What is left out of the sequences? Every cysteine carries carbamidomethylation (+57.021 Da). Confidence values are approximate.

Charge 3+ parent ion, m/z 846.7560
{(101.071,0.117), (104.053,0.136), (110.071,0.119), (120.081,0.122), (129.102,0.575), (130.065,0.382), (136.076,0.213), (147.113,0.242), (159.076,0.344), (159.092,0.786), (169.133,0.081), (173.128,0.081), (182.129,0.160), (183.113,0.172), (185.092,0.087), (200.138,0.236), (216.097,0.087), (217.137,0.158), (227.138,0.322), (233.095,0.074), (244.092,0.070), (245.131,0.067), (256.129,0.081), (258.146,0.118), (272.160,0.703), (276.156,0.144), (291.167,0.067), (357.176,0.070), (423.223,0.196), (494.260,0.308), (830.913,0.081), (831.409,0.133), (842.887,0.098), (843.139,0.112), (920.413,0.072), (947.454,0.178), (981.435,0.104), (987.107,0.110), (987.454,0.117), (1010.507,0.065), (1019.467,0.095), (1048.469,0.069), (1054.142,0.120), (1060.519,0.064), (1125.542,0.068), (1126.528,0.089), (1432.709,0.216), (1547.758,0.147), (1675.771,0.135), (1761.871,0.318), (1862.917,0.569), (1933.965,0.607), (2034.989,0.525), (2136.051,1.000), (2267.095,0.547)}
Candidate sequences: unidentified
Measured neutral mass: 2537.246 Da

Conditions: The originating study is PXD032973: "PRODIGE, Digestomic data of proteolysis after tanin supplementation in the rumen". The sample under study is from Medicago x varia. Enzymatic digestion was performed using trypsin.